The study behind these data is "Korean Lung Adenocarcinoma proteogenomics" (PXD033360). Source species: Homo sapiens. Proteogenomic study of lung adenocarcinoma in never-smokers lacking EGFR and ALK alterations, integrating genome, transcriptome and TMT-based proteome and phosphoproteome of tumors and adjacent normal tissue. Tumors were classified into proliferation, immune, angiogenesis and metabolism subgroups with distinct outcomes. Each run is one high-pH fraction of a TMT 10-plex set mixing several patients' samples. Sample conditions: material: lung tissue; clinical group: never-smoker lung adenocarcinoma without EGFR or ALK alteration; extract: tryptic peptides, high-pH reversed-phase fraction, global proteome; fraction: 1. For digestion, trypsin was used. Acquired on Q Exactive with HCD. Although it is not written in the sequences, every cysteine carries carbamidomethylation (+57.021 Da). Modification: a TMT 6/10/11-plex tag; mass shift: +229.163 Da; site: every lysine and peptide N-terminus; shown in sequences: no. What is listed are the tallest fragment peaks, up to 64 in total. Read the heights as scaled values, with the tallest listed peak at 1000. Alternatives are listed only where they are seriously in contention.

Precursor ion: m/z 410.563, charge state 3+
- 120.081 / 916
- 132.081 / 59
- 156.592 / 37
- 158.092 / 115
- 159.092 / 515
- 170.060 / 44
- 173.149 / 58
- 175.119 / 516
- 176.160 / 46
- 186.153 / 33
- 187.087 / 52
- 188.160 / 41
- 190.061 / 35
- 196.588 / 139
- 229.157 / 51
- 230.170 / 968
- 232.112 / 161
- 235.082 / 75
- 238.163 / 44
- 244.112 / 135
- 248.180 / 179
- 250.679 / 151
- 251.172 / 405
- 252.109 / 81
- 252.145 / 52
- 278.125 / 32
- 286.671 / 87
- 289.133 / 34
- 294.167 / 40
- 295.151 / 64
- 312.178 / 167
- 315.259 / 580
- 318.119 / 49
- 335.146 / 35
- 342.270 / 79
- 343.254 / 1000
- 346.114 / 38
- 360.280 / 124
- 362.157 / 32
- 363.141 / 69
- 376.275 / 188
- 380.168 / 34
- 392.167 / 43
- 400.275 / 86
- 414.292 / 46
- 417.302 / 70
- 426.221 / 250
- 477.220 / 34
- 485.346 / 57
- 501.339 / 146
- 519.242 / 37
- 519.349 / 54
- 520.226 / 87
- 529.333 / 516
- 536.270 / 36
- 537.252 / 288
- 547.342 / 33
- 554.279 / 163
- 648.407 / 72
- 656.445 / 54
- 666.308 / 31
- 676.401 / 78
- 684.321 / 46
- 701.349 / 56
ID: IWFQNHR
Probability correct: 99%
Close rivals: -
Modifications: only the fixed ones
Formula: C55[13C]4H85N16[15N]O12
Monoisotopic mass: 1228.6668 Da
Bonds covered: 6 of 6
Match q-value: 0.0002
Neutral mass: 1228.667 Da
Annotation: 120.081 = imm F; 156.592 = y2++; 158.092 = y1-NH3; 159.092 = imm W; 175.119 = y1; 230.170 = intact tag; 252.109 = int. NH; 294.167 = y2-H2O; 295.151 = y2-NH3; 312.178 = y2; 315.259 = a1; 343.254 = b1; 380.168 = int. QNH; 426.221 = y3; 501.339 = a2; 529.333 = b2; 536.270 = y4-H2O; 537.252 = y4-NH3; 554.279 = y4; 648.407 = a3; 676.401 = b3; 684.321 = y5-NH3; 701.349 = y5